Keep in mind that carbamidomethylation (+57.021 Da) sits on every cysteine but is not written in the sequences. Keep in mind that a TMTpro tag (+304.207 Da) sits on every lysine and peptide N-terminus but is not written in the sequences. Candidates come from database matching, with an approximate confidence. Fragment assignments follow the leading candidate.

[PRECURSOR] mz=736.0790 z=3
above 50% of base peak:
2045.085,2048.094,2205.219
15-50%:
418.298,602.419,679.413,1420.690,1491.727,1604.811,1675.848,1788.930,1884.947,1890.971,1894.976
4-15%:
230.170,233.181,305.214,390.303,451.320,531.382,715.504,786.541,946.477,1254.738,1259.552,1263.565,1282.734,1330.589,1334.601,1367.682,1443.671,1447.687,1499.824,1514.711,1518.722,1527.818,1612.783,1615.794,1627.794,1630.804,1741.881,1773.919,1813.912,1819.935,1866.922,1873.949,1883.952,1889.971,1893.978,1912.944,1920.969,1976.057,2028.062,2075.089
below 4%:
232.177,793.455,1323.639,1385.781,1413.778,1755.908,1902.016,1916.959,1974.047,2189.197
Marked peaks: 451.320 [y1 +K]; 679.413 [y3 +PM]; 793.455 [y4 +N]; 1323.639 [y8]; 1420.690 [y9 +P]; 1491.727 [y10 +A]; 1604.811 [y11 +L]; 1675.848 [y12 +A]; 1788.930 [y13 +L]; 418.298 [b1 +I]; 531.382 [b2 +L]; 602.419 [b3 +A]; 715.504 [b4 +L]; 786.541 [b5 +A]; 1282.734 [b9]; 1413.778 [b10 +M]; 1527.818 [b11 +N]; 1755.908 [b13 +PM]; 390.303 [a1]; 1254.738 [a9]; 1385.781 [a10]; 1499.824 [a11]; 305.214 [tag ion]
Interpretation: ILALAPTFEMNPMK, carrying a sodium ion in place of a proton (+21.982 Da) at an undetermined site
Confidence in the match: 90%
Could also be: nothing close
Species: Rattus norvegicus

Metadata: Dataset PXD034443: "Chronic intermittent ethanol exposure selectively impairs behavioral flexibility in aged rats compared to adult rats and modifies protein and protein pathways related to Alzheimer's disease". Sample origin: Rattus norvegicus. The sample: material: hippocampus; time: aged (70 weeks old at start); tmt mix: ethanol gavage and water gavage rats; fraction: 23. Cleaved with trypsin. The experiment used Q Exactive HF as its mass spectrometer.